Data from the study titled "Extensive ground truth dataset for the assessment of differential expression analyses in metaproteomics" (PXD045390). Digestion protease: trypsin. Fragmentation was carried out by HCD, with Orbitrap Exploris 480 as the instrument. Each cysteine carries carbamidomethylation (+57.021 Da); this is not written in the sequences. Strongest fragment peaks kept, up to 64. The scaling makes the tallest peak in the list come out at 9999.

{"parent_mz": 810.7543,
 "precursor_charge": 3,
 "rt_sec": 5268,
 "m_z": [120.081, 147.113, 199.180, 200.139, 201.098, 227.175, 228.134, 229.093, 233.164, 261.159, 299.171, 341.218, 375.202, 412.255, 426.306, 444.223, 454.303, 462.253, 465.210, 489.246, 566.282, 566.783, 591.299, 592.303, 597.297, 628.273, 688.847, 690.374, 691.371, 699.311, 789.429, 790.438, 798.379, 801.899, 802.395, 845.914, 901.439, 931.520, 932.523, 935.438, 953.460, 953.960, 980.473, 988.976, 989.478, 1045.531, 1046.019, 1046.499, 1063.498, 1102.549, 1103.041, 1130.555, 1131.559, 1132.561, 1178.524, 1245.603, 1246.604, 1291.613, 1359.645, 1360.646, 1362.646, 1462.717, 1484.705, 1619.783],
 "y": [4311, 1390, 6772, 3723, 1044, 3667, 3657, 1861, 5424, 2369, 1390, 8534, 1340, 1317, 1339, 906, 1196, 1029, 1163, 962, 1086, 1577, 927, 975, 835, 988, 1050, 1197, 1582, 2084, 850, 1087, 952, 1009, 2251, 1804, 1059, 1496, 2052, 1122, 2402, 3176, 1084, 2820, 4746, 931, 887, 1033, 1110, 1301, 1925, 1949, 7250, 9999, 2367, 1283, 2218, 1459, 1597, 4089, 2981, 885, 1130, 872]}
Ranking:
1) IINIASQAGTVAIDQHVAYCASK (prob. 99%)
Modifications: only the fixed ones
Monoisotopic mass: 2429.2373 Da
Cleavages seen: 16 of 22
Precursor neutral mass: 2429.241 Da
Fragment assignments: y1 = 147.113 | a2 = 199.180 | b2 = 227.175 | int. NIA = 299.171 | b3 = 341.218 | int. INIA = 412.255 | a4 = 426.306 | b4 = 454.303 | y4 = 465.210 | y5 = 628.273 | y6 = 699.311 | y7 = 798.379 | y16^2 = 845.914 | y8 = 935.438 | y18^2 = 953.460 | y18^2 13C = 953.960 | y19-17^2 = 980.473 | y19^2 = 988.976 | y19^2 13C = 989.478 | y9 = 1063.498 | y21^2 = 1102.549 | y10 = 1178.524 | y11 = 1291.613 | y12 = 1362.646 | y15 = 1619.783
Probable second peptide in the scan: FINNPDEVVEDTVK/2 at m/z 809.90, with b2 = 261.159 | b3 = 375.202 | y4 = 462.253 | b4 = 489.246 | y5 = 591.299 | y7 = 789.429 | y10 = 1130.555